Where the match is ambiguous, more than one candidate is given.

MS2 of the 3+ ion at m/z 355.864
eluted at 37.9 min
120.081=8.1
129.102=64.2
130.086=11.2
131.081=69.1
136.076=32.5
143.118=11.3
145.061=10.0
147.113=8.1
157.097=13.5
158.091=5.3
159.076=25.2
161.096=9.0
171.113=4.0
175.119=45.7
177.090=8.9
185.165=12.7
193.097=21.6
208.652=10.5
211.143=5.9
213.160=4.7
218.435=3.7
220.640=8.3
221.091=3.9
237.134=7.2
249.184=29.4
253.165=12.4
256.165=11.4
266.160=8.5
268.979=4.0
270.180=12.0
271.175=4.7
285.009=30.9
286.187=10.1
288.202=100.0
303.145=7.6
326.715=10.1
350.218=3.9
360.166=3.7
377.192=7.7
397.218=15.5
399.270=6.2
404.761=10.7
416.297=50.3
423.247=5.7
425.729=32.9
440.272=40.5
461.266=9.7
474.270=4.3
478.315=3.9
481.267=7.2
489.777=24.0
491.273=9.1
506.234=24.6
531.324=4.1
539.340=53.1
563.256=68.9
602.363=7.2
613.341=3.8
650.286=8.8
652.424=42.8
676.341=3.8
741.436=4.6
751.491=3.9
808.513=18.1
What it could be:
* SGYRADLRK	high, 99%
Modified residues: none
Formula: C45H76N16O14
Monoisotopic mass: 1064.5727 Da
Cleavages seen: 6 of 8
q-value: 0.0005
Neutral mass: 1064.570 Da
Residues the ladder does not order: Y3-R4, L7-R8
Marked peaks: {"129.102": "y1-H2O", "130.086": "y1-NH3", "136.076": "imm. Y", "145.061": "b2", "147.113": "y1", "208.652": "y3++", "286.187": "y2-NH3", "399.270": "y3-NH3", "416.297": "y3", "461.266": "y7++", "481.267": "y8-NH3++", "489.777": "y8++", "531.324": "y4", "602.363": "y5", "650.286": "b6", "741.436": "y6-NH3"}
Likely co-fragmented peptide: SAVGVIVHKR (3+, m/z 355.89): b2 159.076, y1 175.119, y3 440.272, y4 539.340, y5 652.424, y6 751.491, y7 808.513

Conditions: Digestion: trypsin. The spectra come from Q Exactive, and fragmentation was by HCD.